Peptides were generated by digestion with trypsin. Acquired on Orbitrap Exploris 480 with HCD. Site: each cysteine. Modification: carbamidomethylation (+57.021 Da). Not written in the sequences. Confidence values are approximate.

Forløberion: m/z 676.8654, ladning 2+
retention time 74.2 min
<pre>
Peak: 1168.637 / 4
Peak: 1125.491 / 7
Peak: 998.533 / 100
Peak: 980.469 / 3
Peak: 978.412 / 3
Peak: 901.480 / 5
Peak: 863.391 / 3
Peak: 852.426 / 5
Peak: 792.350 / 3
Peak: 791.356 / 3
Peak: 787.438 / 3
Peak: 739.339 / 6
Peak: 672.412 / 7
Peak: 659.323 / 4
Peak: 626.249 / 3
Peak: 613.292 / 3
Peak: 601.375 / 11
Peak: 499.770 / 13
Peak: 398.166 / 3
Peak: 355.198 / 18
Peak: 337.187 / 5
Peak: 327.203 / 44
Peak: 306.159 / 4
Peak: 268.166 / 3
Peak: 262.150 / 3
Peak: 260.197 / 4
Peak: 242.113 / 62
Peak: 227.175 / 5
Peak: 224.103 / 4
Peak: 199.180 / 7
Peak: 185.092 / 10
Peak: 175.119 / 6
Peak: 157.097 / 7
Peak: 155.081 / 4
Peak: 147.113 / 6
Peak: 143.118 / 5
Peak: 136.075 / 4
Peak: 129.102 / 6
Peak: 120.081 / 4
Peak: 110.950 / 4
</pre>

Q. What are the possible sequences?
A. SPGIPNDAPMILK [high, 99%]

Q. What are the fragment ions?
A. 129.10 [y1-H2O]; 147.11 [y1]; 155.08 [internal PG]; 157.10 [a2]; 185.09 [b2]; 199.18 [internal IL-CO]; 224.10 [b3-H2O]; 227.18 [internal IL]; 242.11 [b3]; 260.20 [y2]; 268.17 [internal PGI]; 327.20 [a4]; 337.19 [b4-H2O]; 355.20 [b4]; 398.17 [internal PNDA]; 499.77 [y9++]; 601.38 [y5]; 672.41 [y6]; 787.44 [y7]; 901.48 [y8]; 998.53 [y9]; 1168.64 [y11]

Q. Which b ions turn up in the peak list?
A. b2, b3 and b4.

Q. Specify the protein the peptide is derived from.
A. UDP-N-acetylmuramoylalanine--D-glutamate ligase (murD, A0A6N2X335, Bacteroides intestinalis), residues 69 to 81.

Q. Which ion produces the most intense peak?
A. It is y9 at m/z 998.533: the last 9 residues (PNDAPMILK), charge 1+.

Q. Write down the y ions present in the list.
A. y1, y2, y5, y6, y7, y8, y9 and y11.